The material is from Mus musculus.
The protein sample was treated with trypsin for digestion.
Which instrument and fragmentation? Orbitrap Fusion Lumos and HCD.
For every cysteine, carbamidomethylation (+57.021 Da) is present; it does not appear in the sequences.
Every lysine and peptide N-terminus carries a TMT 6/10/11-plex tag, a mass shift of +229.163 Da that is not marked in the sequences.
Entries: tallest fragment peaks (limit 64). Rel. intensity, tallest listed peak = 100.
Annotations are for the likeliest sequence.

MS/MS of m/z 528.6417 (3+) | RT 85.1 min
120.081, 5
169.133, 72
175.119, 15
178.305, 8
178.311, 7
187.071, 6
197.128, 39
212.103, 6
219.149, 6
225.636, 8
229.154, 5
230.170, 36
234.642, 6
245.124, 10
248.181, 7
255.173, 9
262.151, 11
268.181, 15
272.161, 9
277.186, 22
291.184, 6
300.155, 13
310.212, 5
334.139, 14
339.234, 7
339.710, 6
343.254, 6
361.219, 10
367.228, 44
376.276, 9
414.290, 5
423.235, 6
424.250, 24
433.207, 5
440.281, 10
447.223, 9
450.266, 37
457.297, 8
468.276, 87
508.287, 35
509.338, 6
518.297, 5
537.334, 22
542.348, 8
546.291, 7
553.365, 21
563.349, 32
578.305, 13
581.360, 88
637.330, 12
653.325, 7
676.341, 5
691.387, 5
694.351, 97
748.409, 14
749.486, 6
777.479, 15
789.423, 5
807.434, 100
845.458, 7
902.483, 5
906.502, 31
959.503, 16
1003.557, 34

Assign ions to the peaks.
m/z 175.119: y1 +R
m/z 262.151: y2 +S
m/z 361.219: y3 +V
m/z 508.287: y4 +F
m/z 637.330: y5 +E
m/z 694.351: y6 +G
m/z 807.434: y7 +L
m/z 906.502: y8 +V
m/z 1003.557: y9 +P
m/z 367.228: b1 +H
m/z 468.276: b2 +T
m/z 234.642: b2^2+
m/z 581.360: b3 +I
m/z 291.184: b3^2+
m/z 339.710: b4^2+ +P
m/z 777.479: b5 +V
m/z 245.124: y2-17
m/z 676.341: y6-18
m/z 789.423: y7-18
m/z 450.266: b2-18
m/z 225.636: b2-18^2+
m/z 563.349: b3-18
m/z 339.234: a1
m/z 440.281: a2
m/z 553.365: a3
m/z 749.486: a5
m/z 169.133: int PV-28
m/z 187.071: int GE
m/z 197.128: int PV
m/z 300.155: int LGE
m/z 310.212: int IPV
m/z 334.139: int GEF
m/z 433.207: int GEFV
m/z 447.223: int LGEF
m/z 120.081: F immonium
m/z 230.170: tag ion

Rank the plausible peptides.
HTIPVLGEFVSR
Reliability: firm

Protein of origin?
Unconventional myosin-VIIb (Myo7b, Q99MZ6), residues 373 to 384.

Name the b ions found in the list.
b1, b2, b3, b4 and b5.

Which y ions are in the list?
y1, y2, y3, y4, y5, y6, y7, y8 and y9.

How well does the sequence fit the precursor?
The expected m/z is 528.6417, making the error -0.1 ppm.